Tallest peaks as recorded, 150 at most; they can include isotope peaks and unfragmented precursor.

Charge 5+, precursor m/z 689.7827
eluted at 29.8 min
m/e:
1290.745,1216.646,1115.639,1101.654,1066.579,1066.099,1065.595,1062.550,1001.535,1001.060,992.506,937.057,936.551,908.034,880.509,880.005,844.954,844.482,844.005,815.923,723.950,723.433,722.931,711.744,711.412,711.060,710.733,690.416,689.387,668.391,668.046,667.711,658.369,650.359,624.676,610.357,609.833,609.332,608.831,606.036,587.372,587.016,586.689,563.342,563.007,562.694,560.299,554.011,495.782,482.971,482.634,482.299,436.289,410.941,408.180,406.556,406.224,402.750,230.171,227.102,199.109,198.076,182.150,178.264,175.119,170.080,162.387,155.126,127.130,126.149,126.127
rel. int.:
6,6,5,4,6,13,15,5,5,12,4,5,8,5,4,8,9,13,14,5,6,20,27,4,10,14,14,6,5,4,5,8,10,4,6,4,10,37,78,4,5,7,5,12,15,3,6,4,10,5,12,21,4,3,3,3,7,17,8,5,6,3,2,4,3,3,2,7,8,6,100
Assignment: [+229.1629]-K[+229.1629]K[+229.1629]GQEADLEAGGEEVPEAN[+0.9840]GSAGK[+229.1629]R 90%
Mods: a TMT 6/10/11-plex tag on the N-terminus, a TMT 6/10/11-plex tag on K1, a TMT 6/10/11-plex tag on K2, deamidation on N19 and a TMT 6/10/11-plex tag on K24 | Theoretical neutral mass: 3443.8668 Da | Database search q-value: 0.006 | Protein match: Cell growth-regulating nucleolar protein (LYAR, Q9NX58) | Protein's organism: Homo sapiens
Marked peaks:
- reporter, 126.127
- reporter, 127.130
- y1, 175.119
- internal PE-CO, 199.109
- internal PE, 227.102
- tag ion, 230.171
- y6++, 402.750
- y10+++, 406.224
- y10+++ isotope, 406.556
- b7+++, 482.299
- b7+++ isotope, 482.634
- b7+++ 2nd isotope, 482.971
- y8++, 495.782
- y9++, 560.299
- b9+++, 563.007
- b9+++ isotope, 563.342
- b10+++, 586.689
- y10++, 608.831
- y10++ isotope, 609.332
- y10++ 2nd isotope, 609.833
- y11++, 658.369
- b13+++, 667.711
- b13+++ isotope, 668.046
- b14+++, 710.733
- b7++, 722.931
- b7++ isotope, 723.433
- y14++, 815.923
- b9++, 844.005
- b11++, 908.034
- b12++, 936.551
- b12++ isotope, 937.057
- y18-NH3++, 992.506
- b13++, 1001.060
- b14++, 1065.595
- b14++ isotope, 1066.099
- y10, 1216.646

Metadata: The study covers Homo sapiens and Rattus norvegicus. The digest was prepared with Arg-C. How were the spectra acquired? On Orbitrap Fusion Lumos, using HCD.